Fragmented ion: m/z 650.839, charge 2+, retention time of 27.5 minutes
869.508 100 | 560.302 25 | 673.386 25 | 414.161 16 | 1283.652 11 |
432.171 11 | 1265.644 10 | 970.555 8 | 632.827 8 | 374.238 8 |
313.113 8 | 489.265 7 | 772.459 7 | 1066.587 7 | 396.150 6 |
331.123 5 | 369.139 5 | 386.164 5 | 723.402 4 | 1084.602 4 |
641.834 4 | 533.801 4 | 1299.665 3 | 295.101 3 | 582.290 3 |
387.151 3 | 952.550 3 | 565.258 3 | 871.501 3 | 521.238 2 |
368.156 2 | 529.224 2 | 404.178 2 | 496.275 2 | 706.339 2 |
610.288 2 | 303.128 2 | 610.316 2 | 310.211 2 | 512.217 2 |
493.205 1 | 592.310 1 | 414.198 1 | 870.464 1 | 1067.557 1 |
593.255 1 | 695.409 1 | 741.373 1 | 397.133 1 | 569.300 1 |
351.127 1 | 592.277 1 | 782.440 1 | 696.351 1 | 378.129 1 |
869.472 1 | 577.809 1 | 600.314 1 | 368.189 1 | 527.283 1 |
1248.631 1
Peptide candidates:
1. ESNTPVIADGGIK - 0.99
Modified residues: none
Molecular formula: C55H93N15O21
Calculated mass: 1299.6670 Da
Cleavages seen: 8 of 12
Source protein: Inosine-5'-monophosphate dehydrogenase (guaB, A0A0H3C768)
Residues: 328-340
Organism: Caulobacter vibrioides
Observed mass: 1299.663 Da
Residues the ladder does not order: E1-S2, G10-K13
Labelled peaks: 374.24 [y4], 489.27 [y5], 560.30 [y6], 673.39 [y7], 772.46 [y8], 869.51 [y9], 970.56 [y10], 1084.60 [y11], 331.12 [b3], 432.17 [b4], 529.22 [b5], 741.37 [b7], 952.55 [y10-H2O], 1066.59 [y11-H2O], 533.80 [y11-H2O++], 577.81 [y12-NH3++], 313.11 [b3-H2O], 414.16 [b4-H2O], 610.29 [b6-H2O], 303.13 [a3], 404.18 [a4], 641.83 [p-H2O++], 310.21 [internal PVI], 496.28 [internal PVIAD]

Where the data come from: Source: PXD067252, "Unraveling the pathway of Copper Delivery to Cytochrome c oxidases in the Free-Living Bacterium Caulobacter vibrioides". The sample originates from Caulobacter vibrioides NA1000. Recorded for this sample: strain: NA1000; material: whole cells. The proteins had been digested by trypsin. Acquisition instrument: timsTOF Pro.